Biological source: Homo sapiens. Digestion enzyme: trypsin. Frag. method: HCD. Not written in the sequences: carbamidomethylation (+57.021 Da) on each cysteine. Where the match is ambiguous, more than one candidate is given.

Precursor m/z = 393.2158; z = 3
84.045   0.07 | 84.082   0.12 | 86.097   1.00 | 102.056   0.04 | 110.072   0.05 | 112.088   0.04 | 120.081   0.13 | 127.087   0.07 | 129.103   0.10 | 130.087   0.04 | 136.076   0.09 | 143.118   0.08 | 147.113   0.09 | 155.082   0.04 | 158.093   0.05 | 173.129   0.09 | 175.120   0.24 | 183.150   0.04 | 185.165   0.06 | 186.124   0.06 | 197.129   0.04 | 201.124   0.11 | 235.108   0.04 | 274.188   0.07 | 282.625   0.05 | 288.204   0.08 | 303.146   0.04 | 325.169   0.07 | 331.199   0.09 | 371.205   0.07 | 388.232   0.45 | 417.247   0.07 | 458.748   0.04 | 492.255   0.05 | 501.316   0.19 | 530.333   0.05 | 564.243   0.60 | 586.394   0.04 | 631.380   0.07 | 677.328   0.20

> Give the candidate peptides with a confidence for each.
YREDIINVR (prob. 99%)

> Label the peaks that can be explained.
| m/z | ion |
|---|---|
| 175.12 | y1 |
| 274.19 | y2 |
| 388.23 | y3 |
| 501.32 | y4 |
| 564.24 | b4 |
| 282.63 | b4++ |
| 677.33 | b5 |
| 158.09 | y1-NH3 |
| 371.21 | y3-NH3 |
| 303.15 | b2-NH3 |
| 84.05 | immonium E-H2O |
| 86.10 | immonium L/I |
| 102.06 | immonium E |
| 112.09 | immonium R-NH3 |
| 136.08 | immonium Y |

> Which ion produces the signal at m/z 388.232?
That peak, m/z 388.232, is y3: the last 3 residues (NVR), charge 1+.